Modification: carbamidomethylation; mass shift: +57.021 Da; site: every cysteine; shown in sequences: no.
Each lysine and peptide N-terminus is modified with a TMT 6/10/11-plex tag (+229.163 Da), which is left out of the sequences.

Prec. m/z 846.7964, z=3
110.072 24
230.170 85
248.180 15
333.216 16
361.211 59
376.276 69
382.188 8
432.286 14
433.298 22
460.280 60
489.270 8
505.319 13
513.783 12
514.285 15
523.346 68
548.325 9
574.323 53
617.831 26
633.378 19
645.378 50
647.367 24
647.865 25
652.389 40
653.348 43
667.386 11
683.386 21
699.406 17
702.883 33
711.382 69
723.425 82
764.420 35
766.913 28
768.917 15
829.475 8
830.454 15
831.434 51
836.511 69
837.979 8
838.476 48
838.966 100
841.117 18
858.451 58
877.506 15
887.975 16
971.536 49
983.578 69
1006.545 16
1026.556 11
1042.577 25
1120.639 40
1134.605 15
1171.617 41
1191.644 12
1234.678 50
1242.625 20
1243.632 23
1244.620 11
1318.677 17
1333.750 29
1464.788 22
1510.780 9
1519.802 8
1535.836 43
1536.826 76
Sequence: SKAEACEAVQEIMQEK
Est. probability: 90%
Mass error: +9.3 ppm
Share of listed intensity explained: 23%
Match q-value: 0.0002
Protein: Trifunctional purine biosynthetic protein adenosine-3 (Gart, A6JLG8)
Protein's organism: Rattus norvegicus
Neutral mass: 2537.367 Da
Order taken from the database: S1-E7
Peak annotations: 376.276 (y1) | 505.319 (y2) | 633.378 (y3) | 764.420 (y4) | 877.506 (y5) | 1006.545 (y6) | 1134.605 (y7) | 617.831 (b7^2+) | 653.348 (b8^2+) | 702.883 (b9^2+) | 766.913 (b10^2+) | 831.434 (b11^2+) | 887.975 (b12^2+) | 841.117 (precursor-NH3^3+) | 230.170 (whole tag)
Probable second peptide in the scan: MVNHFIAEFK [z=2] - 460.280 (b2) | 523.346 (y2) | 574.323 (b3) | 652.389 (y3) | 711.382 (b4) | 723.425 (y4) | 836.511 (y5) | 858.451 (b5) | 971.536 (b6) | 983.578 (y6) | 1042.577 (b7) | 1120.639 (y7) | 1171.617 (b8) | 1234.678 (y8) | 1318.677 (b9) | 1333.750 (y9)

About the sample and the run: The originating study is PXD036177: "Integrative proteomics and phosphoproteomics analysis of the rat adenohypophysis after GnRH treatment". Taxonomy: Rattus norvegicus. Experimental condition: material: adenohypophysis; multiplexed conditions: negative control and GnRH (gonadorelin) treated. Digest: trypsin. Fragmentation: HCD; instrument: Q Exactive HF.